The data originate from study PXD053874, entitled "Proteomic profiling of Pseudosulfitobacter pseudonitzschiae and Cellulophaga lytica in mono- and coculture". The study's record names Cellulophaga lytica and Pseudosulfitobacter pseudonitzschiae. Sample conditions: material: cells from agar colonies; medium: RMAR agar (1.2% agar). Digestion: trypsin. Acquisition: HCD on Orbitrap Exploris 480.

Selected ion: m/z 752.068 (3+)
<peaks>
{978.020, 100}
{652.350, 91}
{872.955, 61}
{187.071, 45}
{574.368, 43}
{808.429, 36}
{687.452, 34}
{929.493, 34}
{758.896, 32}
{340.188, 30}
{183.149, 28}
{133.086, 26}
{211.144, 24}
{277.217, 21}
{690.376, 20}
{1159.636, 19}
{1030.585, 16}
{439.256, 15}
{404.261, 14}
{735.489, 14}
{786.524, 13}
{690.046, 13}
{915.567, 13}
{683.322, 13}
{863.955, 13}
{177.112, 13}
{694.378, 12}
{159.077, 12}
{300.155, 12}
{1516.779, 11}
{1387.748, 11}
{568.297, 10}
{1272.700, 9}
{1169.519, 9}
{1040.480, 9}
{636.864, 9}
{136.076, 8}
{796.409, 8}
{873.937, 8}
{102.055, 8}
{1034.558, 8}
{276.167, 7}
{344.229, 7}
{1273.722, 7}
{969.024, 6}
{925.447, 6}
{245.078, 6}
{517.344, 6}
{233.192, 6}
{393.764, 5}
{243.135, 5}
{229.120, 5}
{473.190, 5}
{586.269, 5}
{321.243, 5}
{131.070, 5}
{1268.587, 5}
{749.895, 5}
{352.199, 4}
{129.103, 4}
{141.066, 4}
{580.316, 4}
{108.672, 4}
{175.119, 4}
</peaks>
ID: GELPLEVEDLEDEVLGLKTR (0.99)
Mods: none | Monoisotopic mass: 2253.1740 Da | Bonds covered: 18 of 19 | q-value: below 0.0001 | Neutral mass: 2253.182 Da
Peak identities: 102.06 immonium E; 159.08 a(2); 175.12 y(1); 183.15 internal LP-CO; 187.07 b(2); 211.14 internal LP; 229.12 internal EV; 243.14 internal EL; 245.08 internal ED; 276.17 y(2); 300.16 b(3); 340.19 internal ELP; 344.23 y(6)²⁺; 393.76 y(7)²⁺; 404.26 y(3); 439.26 internal PLEV; 473.19 internal EVED; 517.34 y(4); 568.30 internal PLEVE; 574.37 y(5); 580.32 y(10)²⁺; 636.86 y(11)²⁺; 652.35 y(17)³⁺; 683.32 internal PLEVED; 687.45 y(6); 690.05 y(18)³⁺; 690.38 y(18)³⁺ isotope; 694.38 y(12)²⁺; 749.90 y(13)-H2O²⁺; 758.90 y(13)²⁺; 786.52 y(7); 808.43 y(14)²⁺; 863.96 y(15)-H2O²⁺; 872.96 y(15)²⁺; 915.57 y(8); 929.49 y(16)²⁺; 969.02 y(17)-H2O²⁺; 978.02 y(17)²⁺; 1030.59 y(9); 1034.56 y(18)²⁺; 1159.64 y(10); 1272.70 y(11); 1387.75 y(12); 1516.78 y(13)